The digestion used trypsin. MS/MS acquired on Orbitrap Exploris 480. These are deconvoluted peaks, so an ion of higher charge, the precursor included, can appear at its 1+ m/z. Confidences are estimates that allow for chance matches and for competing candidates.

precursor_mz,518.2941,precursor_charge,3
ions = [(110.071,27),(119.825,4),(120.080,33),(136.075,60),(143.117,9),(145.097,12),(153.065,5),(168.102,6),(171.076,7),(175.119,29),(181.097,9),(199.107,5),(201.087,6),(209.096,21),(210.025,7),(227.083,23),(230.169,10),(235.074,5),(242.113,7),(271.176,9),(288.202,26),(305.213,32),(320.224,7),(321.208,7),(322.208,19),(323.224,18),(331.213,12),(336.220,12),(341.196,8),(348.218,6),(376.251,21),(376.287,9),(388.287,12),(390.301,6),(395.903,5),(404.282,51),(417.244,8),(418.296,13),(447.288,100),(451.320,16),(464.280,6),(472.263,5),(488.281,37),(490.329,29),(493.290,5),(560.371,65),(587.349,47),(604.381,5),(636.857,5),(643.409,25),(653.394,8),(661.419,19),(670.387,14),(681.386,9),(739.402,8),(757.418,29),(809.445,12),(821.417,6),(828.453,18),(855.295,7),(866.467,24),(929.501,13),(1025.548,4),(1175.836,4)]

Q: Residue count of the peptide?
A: Number of residues: 12.

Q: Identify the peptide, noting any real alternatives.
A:
- (tmtpro)-AAITASM(ox)VAELR (confident, 99%)

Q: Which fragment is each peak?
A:
y1: 175.119
y2-NH3: 271.176
y2: 288.202
whole tag: 305.213
b1: 376.251
y3: 417.244
b2: 447.288
y4: 488.281
b3: 560.371
y5: 587.349
b4-H2O: 643.409
b4: 661.419
y6-CH4SO: 670.387
y7-CH4SO: 757.418
y7: 821.417
y8-CH4SO: 828.453
y9-CH4SO: 929.501

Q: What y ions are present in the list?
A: y1, y2, y3, y4, y5 and y7.

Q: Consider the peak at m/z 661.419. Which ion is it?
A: m/z 661.419 is b4: the first 4 residues (AAIT), charge 1+.

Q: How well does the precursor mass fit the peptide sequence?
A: The computed m/z is 518.2944; the error is therefore -0.7 ppm.